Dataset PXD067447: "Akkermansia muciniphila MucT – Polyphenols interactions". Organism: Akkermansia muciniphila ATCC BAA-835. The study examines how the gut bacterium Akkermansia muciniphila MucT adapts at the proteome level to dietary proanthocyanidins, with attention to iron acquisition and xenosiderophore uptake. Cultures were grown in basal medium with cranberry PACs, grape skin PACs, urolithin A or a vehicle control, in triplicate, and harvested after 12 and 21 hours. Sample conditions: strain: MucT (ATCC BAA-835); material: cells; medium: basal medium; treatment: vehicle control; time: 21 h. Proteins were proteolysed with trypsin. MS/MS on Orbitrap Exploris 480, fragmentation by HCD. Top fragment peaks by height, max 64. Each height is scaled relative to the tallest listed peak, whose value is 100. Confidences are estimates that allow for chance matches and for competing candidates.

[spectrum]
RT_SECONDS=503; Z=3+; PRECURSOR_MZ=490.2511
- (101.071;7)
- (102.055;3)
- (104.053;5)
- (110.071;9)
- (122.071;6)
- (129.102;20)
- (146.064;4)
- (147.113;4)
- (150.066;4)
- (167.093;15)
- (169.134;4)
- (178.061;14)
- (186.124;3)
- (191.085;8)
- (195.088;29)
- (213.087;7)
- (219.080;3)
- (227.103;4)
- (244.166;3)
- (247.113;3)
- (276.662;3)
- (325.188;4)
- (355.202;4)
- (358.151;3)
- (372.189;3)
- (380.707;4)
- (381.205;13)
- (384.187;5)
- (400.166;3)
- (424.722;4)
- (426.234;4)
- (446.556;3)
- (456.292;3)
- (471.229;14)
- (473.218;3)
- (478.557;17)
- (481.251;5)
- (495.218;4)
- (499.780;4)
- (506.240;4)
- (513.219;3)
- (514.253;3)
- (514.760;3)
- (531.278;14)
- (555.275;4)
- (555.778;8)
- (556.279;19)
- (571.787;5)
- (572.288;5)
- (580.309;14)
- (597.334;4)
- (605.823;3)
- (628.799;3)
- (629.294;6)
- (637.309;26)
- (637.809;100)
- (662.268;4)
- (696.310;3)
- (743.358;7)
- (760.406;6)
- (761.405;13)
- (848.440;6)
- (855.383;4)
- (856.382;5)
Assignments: 531.278 -> y5; 743.358 -> y7; 372.189 -> y7 2+; 514.253 -> y5-NH3; 384.187 -> b4-H2O; 580.309 -> b6-H2O; 102.055 -> a1; 101.071 -> immonium Q
Candidate sequences:
1. ESGKPVQPDPEKAS (confidence 60%)
Neutral mass: 1467.731 Da